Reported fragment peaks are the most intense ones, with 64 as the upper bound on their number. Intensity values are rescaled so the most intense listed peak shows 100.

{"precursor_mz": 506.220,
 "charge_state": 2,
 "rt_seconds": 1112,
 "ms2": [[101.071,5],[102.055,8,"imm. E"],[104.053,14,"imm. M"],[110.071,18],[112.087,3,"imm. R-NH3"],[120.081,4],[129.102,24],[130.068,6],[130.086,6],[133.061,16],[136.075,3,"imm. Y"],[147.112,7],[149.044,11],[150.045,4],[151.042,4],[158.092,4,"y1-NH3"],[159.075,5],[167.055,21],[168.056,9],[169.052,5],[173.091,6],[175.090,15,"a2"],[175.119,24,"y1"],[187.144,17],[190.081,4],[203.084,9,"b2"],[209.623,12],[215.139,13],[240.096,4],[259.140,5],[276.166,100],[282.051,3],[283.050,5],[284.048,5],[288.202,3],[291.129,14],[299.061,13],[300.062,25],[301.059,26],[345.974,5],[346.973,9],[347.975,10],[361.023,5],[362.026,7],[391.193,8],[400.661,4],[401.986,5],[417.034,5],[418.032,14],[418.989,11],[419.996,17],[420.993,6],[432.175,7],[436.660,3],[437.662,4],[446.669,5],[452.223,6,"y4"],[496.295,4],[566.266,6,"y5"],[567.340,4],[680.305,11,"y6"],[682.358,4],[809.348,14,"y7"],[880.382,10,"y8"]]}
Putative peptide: MAENNGGYR (firm)
Mods: none
Monoisotopic mass: 1010.4240 Da
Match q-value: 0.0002
Measured neutral mass: 1010.425 Da
Order not shown by the fragments: G6-Y8

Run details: Proteolysis was carried out with trypsin. Instrument | Q Exactive HF.